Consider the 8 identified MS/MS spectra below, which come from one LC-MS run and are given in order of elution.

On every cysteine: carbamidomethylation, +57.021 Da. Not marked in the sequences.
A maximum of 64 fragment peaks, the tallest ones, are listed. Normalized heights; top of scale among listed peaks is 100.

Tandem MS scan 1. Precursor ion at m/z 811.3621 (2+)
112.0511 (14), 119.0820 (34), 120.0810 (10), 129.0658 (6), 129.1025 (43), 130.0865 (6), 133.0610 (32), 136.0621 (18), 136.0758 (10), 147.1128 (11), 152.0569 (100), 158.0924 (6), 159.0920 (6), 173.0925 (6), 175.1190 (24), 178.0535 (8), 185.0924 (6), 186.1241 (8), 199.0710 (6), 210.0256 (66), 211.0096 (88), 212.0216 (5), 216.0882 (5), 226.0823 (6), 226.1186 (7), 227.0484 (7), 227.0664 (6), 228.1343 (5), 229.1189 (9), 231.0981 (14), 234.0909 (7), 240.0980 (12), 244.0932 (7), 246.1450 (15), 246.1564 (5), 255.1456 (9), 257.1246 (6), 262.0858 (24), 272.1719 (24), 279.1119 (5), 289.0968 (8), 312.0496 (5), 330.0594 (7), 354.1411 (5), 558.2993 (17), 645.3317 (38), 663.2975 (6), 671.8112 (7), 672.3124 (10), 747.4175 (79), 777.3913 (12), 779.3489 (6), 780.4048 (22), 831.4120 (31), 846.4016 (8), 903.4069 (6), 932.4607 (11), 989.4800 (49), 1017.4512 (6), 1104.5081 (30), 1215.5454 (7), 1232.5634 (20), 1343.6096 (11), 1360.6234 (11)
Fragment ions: 175.1190 -> y1 +R; 272.1719 -> y2 +P; 558.2993 -> y5 +GTQ; 645.3317 -> y6 +S; 831.4120 -> y7 +W; 932.4607 -> y8 +T; 989.4800 -> y9 +G; 1104.5081 -> y10 +D; 1232.5634 -> y11 +Q; 1360.6234 -> y12 +Q; 262.0858 -> b2 +TC; 158.0924 -> y1-17; 255.1456 -> y2-17; 1215.5454 -> y11-17; 1343.6096 -> y12-17; 671.8112 -> y12-18(2+); 234.0909 -> a2; 159.0920 -> imm. W; 672.3124 -> y12-18(2+) 13C
ID: TCQQDGTWSGTQPR (90%)

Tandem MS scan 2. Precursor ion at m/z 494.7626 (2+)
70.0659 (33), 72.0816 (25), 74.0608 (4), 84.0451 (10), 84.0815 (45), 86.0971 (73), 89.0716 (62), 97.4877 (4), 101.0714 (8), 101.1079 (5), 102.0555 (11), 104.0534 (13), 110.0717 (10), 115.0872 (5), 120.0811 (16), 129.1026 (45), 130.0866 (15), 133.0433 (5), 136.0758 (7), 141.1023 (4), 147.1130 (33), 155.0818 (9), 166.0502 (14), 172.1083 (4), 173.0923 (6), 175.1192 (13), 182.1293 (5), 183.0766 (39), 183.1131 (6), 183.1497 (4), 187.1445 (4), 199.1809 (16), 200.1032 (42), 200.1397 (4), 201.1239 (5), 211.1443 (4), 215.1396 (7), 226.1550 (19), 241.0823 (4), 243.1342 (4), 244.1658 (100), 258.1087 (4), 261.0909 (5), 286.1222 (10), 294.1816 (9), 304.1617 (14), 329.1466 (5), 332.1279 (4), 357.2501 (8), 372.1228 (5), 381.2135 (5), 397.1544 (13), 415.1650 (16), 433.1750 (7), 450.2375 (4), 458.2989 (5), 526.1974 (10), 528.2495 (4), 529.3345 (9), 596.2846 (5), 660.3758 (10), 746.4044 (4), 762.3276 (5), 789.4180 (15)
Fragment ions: 147.1130 -> y1 +K; 244.1658 -> y2 +P; 357.2501 -> y3 +L; 458.2989 -> y4 +T; 529.3345 -> y5 +A; 660.3758 -> y6 +M; 789.4180 -> y7 +E; 200.1032 -> b2 +AQ; 329.1466 -> b3 +E; 129.1026 -> y1-18; 130.0866 -> y1-17; 226.1550 -> y2-18; 450.2375 -> y8-18(2+); 183.0766 -> b2-17; 172.1083 -> a2; 155.0818 -> internal-AT-18; 173.0923 -> internal-AT; 183.1497 -> internal-LP-28; 187.1445 -> internal-TL-28; 211.1443 -> internal-LP; 215.1396 -> internal-TL; 258.1087 -> internal-QE; 261.0909 -> internal-EM; 332.1279 -> internal-EMA; 433.1750 -> internal-EMAT; 70.0659 -> imm. P; 74.0608 -> imm. T; 84.0451 -> imm. E-18; 84.0815 -> imm. K-17; 86.0971 -> imm. L/I; 101.0714 -> imm. Q; 101.1079 -> imm. K; 102.0555 -> imm. E; 104.0534 -> imm. M
ID: AQEMATLPK (99%)

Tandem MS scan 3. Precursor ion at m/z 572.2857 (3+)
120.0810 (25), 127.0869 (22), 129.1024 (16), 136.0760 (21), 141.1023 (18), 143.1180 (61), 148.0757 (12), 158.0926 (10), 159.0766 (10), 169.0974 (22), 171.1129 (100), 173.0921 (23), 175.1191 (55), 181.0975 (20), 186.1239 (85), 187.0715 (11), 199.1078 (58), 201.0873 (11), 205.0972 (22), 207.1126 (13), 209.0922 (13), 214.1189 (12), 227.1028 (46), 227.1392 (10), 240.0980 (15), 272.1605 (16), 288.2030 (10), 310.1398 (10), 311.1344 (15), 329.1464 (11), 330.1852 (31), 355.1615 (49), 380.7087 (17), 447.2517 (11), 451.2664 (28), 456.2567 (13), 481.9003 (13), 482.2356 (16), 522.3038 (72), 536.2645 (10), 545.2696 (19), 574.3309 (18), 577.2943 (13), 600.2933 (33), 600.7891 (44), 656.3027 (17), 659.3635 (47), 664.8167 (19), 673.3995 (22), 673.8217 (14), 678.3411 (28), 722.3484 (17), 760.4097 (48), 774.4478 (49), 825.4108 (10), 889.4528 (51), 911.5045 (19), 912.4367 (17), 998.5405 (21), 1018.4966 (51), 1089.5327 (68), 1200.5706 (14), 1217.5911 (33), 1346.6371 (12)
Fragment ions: 175.1191 -> y1 +R; 288.2030 -> y2 +I; 451.2664 -> y3 +Y; 522.3038 -> y4 +A; 659.3635 -> y5 +H; 330.1852 -> y5(2+); 760.4097 -> y6 +T; 380.7087 -> y6(2+); 889.4528 -> y7 +E; 1018.4966 -> y8 +E; 1089.5327 -> y9 +A; 545.2696 -> y9(2+); 1217.5911 -> y10 +Q; 1346.6371 -> y11 +E; 673.8217 -> y11(2+); 722.3484 -> y12(2+) +P; 481.9003 -> y12(3+); 171.1129 -> b2 +VA; 272.1605 -> b3 +T; 158.0926 -> y1-17; 536.2645 -> y9-18(2+); 1200.5706 -> y10-17; 600.2933 -> y10-18(2+); 600.7891 -> y10-17(2+); 664.8167 -> y11-18(2+); 143.1180 -> a2; 173.0921 -> internal-AT; 181.0975 -> internal-TP-18; 199.1078 -> internal-TP; 201.0873 -> internal-AE; 209.0922 -> internal-PE-18; 227.1028 -> internal-PE; 311.1344 -> internal-EQA-18; 329.1464 -> internal-EQA; 355.1615 -> internal-PEQ; 136.0760 -> imm. Y; 482.2356 -> y12(3+) 13C
ID: VATPEQAEETHAYIR (99%)

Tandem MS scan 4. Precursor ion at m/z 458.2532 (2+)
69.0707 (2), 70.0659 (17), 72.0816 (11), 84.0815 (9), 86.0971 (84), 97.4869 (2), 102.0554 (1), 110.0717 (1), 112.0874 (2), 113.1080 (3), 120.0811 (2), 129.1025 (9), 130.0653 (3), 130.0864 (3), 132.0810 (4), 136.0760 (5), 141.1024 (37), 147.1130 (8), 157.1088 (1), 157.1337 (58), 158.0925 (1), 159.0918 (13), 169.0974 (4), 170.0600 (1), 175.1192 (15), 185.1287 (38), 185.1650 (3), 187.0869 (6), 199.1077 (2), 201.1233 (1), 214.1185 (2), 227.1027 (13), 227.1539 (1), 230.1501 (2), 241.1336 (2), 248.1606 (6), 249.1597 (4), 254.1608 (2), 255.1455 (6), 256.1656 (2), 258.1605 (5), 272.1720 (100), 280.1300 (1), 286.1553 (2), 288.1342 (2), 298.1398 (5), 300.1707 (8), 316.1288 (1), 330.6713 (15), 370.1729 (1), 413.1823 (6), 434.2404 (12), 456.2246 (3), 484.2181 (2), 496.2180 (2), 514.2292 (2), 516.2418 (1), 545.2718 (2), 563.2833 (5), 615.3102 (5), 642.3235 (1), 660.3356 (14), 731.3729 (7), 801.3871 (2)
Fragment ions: 147.1130 -> y1 +K; 248.1606 -> y2 +T; 434.2404 -> y3 +W; 563.2833 -> y4 +E; 660.3356 -> y5 +P; 330.6713 -> y5(2+); 731.3729 -> y6 +A; 185.1287 -> b2 +AL; 256.1656 -> b3 +A; 129.1025 -> y1-18; 130.0864 -> y1-17; 230.1501 -> y2-18; 545.2718 -> y4-18; 642.3235 -> y5-18; 157.1337 -> a2; 141.1024 -> internal-AP-28; 169.0974 -> internal-AP; 199.1077 -> internal-PE-28; 227.1027 -> internal-PE; 280.1300 -> internal-APE-18; 288.1342 -> internal-WT; 298.1398 -> internal-APE; 316.1288 -> internal-EW; 413.1823 -> internal-PEW; 484.2181 -> internal-APEW; 514.2292 -> internal-PEWT; 70.0659 -> imm. P; 84.0815 -> imm. K-17; 86.0971 -> imm. L/I; 102.0554 -> imm. E; 159.0918 -> imm. W
ID: ALAPEWTK (99%)

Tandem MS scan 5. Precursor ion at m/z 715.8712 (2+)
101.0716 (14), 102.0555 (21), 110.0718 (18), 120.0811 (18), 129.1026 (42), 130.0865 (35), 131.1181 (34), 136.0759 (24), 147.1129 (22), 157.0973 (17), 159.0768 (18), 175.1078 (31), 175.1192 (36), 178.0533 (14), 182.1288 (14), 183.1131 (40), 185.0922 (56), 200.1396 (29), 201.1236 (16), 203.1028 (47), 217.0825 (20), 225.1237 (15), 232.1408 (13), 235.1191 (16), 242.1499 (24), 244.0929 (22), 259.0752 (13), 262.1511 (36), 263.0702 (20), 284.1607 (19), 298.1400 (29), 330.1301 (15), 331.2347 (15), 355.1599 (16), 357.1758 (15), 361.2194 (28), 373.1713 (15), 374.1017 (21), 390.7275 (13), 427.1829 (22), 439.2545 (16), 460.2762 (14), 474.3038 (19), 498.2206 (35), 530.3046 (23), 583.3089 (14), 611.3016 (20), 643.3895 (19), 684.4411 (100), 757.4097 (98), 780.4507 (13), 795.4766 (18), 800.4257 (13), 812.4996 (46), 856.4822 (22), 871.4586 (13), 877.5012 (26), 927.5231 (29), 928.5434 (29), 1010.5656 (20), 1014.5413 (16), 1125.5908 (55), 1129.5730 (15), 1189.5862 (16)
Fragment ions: 147.1129 -> y1 +K; 331.2347 -> y3 +AL; 460.2762 -> y4 +E; 757.4097 -> y7 +PAE; 856.4822 -> y8 +V; 927.5231 -> y9 +A; 1014.5413 -> y10 +S; 1129.5730 -> y11 +D; 203.1028 -> b2 +TT; 129.1026 -> y1-18; 130.0865 -> y1-17; 185.0922 -> b2-18; 284.1607 -> b3-18; 175.1078 -> a2; 298.1400 -> internal-PAE; 330.1301 -> internal-AEE; 373.1713 -> internal-VDSA; 427.1829 -> internal-PAEE; 498.2206 -> internal-PAEEA; 611.3016 -> internal-PAEEAL; 102.0555 -> imm. E
ID: TTVDSAVPAEEALK (99%)

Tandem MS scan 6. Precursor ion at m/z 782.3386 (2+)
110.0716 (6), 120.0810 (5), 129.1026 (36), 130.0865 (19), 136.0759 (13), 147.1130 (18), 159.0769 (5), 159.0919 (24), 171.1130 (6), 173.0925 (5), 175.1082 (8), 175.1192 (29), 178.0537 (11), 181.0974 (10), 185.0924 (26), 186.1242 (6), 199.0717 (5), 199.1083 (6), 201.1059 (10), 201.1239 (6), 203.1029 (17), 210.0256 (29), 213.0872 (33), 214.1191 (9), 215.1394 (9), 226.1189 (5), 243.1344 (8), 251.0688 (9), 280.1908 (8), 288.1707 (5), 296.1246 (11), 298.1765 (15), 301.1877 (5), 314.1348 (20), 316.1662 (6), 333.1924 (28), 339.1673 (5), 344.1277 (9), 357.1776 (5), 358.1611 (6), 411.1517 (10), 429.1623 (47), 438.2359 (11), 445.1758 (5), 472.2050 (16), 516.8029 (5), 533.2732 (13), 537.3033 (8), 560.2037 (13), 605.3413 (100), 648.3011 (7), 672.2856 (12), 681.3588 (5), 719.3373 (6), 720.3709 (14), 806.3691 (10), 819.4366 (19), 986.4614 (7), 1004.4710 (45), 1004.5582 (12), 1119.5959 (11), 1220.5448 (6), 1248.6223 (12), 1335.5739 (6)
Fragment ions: 147.1130 -> y1 +K; 333.1924 -> y2 +W; 533.2732 -> y4 +AE; 648.3011 -> y5 +D; 719.3373 -> y6 +A; 806.3691 -> y7 +S; 1004.4710 -> y9 +PT; 1220.5448 -> y11 +TD; 1335.5739 -> y12 +D; 344.1277 -> b3 +MPD; 445.1758 -> b4 +T; 560.2037 -> b5 +D; 129.1026 -> y1-18; 130.0865 -> y1-17; 316.1662 -> y2-17; 986.4614 -> y9-18; 201.1059 -> a2; 296.1246 -> internal-PDT-18; 314.1348 -> internal-PDT; 357.1776 -> internal-PTSA; 429.1623 -> internal-PDTD; 472.2050 -> internal-PTSAD; 159.0919 -> imm. W
ID: MPDTDPTSADAEWK (99%)

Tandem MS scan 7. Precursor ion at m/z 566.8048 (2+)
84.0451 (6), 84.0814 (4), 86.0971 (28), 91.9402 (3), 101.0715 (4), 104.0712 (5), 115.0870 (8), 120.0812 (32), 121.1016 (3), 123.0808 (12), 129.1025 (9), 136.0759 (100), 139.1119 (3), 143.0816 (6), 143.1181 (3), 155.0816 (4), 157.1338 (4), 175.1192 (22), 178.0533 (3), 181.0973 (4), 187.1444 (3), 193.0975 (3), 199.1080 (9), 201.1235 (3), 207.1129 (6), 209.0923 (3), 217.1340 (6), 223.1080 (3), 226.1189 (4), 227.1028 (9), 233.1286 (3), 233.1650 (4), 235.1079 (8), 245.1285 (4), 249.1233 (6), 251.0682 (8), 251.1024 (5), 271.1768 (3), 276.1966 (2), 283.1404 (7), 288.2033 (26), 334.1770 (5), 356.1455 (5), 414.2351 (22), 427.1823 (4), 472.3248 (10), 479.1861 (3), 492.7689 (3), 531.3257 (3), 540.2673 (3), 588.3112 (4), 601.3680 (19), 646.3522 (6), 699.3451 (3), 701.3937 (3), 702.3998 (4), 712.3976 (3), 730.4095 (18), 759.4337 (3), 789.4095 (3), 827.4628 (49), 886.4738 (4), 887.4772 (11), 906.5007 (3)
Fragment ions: 175.1192 -> y1 +R; 288.2033 -> y2 +I; 472.3248 -> y4 +AL; 601.3680 -> y5 +E; 730.4095 -> y6 +E; 827.4628 -> y7 +P; 414.2351 -> y7(2+); 143.0816 -> b2 +AA; 271.1768 -> y2-17; 712.3976 -> y6-18; 115.0870 -> a2; 199.1080 -> internal-PE-28; 207.1129 -> internal-AY-28; 209.0923 -> internal-PE-18; 227.1028 -> internal-PE; 235.1079 -> internal-AY; 356.1455 -> internal-PEE; 427.1823 -> internal-PEEA; 540.2673 -> internal-PEEAL; 84.0451 -> imm. E-18; 86.0971 -> imm. L/I; 136.0759 -> imm. Y
ID: AAYPEEALIR (99%)

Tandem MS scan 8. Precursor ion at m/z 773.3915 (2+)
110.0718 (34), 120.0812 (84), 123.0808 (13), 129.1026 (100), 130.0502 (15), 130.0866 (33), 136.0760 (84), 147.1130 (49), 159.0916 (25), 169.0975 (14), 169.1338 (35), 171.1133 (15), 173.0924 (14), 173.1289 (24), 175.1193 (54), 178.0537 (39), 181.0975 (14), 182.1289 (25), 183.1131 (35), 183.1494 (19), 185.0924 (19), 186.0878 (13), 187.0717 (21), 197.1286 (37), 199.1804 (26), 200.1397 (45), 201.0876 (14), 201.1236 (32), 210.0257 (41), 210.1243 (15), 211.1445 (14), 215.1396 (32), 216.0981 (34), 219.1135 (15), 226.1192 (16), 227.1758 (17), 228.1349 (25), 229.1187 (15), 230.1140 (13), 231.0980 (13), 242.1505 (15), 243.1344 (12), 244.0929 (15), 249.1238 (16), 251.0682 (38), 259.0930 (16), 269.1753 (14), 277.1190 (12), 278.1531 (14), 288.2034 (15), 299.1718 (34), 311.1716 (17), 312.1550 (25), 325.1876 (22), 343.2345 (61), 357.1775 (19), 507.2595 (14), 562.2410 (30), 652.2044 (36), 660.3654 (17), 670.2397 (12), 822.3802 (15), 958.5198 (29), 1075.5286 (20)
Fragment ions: 147.1130 -> y1 +K; 278.1531 -> y2 +M; 507.2595 -> y4 +TQ; 822.3802 -> y6 +WE; 228.1349 -> b2 +QV; 129.1026 -> y1-18; 130.0866 -> y1-17; 210.1243 -> b2-18; 311.1716 -> b3-18; 312.1550 -> b3-17; 200.1397 -> a2; 159.0916 -> imm. W
ID: QVTAPVQWETQMK (90%)

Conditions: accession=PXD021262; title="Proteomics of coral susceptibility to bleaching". Conditions of this sample: organism: Montipora capitata; material: coral tissue and skeletal matrix. The digesting enzyme was trypsin. Precursors were fragmented using HCD; instrument: Q Exactive.